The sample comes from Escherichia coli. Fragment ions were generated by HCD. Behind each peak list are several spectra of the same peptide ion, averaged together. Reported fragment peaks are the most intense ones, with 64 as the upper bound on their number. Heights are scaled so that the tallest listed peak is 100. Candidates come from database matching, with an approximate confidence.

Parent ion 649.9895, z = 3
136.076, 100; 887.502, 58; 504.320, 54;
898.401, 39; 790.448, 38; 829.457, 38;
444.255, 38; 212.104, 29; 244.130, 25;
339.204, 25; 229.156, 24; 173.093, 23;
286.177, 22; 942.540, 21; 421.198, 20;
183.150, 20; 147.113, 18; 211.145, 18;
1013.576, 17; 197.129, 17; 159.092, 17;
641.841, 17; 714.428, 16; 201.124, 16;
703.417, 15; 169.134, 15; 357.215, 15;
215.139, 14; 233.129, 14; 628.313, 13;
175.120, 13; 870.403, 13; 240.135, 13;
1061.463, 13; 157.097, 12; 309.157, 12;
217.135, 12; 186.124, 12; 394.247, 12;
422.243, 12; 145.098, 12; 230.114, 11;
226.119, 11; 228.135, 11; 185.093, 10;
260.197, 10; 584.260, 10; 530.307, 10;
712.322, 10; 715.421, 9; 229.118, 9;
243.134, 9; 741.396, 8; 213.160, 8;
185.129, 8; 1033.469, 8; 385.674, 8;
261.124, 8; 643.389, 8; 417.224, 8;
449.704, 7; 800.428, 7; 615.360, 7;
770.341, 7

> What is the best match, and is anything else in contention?
PWHYWAGYPSAQPFIK [99%]

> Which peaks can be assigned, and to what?
136.076: Y immonium, 887.502: y8, 504.320: y4, 898.401: b7, 790.448: y7, 444.255: y8++, 421.198: b3, 147.113: y1, 159.092: W immonium, 703.417: y6, 233.129: YP-CO internal, 628.313: PSAQPF internal, 870.403: a7, 1061.463: b8, 157.097: PS-CO internal, 226.119: QP internal, 185.093: PS internal, 260.197: y2, 584.260: b4, 1033.469: a8, 385.674: b5++, 261.124: YP internal, 449.704: b7++, 770.341: b5

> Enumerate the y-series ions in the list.
y1, y2, y4, y6, y7 and y8.

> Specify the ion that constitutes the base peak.
Peak at m/z 136.076, assigned Y immonium: the immonium ion of tyrosine.